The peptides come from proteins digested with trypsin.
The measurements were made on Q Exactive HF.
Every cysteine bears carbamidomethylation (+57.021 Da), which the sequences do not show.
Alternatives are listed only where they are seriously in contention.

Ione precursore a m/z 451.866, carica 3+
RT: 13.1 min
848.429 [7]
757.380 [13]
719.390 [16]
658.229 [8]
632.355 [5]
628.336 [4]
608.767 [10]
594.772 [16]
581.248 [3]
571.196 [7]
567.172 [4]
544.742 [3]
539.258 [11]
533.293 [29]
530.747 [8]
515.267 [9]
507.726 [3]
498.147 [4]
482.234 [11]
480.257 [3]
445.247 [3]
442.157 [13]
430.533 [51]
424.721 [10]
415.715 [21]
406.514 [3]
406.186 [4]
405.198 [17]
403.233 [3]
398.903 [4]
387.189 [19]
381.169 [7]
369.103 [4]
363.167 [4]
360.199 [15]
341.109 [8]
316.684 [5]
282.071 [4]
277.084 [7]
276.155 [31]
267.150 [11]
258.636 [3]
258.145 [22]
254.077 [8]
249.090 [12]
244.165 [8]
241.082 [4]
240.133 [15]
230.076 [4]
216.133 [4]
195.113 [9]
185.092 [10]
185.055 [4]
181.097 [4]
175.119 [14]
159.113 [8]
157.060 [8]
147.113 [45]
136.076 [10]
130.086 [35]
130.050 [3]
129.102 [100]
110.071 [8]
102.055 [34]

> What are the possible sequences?
  M[Oxidation]ENDESVKEEK (confidence 0.99)

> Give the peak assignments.
102.055 → imm(E)
129.102 → y1-18
130.086 → y1-17
147.113 → y1
230.076 → internal ND
249.090 → a2
258.145 → y2-18
258.636 → y4-17^2+
267.150 → y4^2+
276.155 → y2
277.084 → b2
316.684 → y5^2+
360.199 → y6^2+
387.189 → y3-18
405.198 → y3
415.715 → y7-18^2+
424.721 → y7^2+
430.533 → precursor-64^3+
442.157 → b4-64
482.234 → y8^2+
530.747 → y9-17^2+
533.293 → y4
539.258 → y9^2+
571.196 → b5-64
594.772 → y10-18^2+
632.355 → y5
658.229 → b6-64
719.390 → y6
848.429 → y7

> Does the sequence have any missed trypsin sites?
Cleavage was missed after K8, for a total of 1.

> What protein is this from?
Myelin expression factor 2 (Myef2, Q8C854), residues 45 to 55.

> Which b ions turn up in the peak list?
b2.

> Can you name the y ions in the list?
y1, y2, y3, y4, y5, y6, y7, y8 and y9.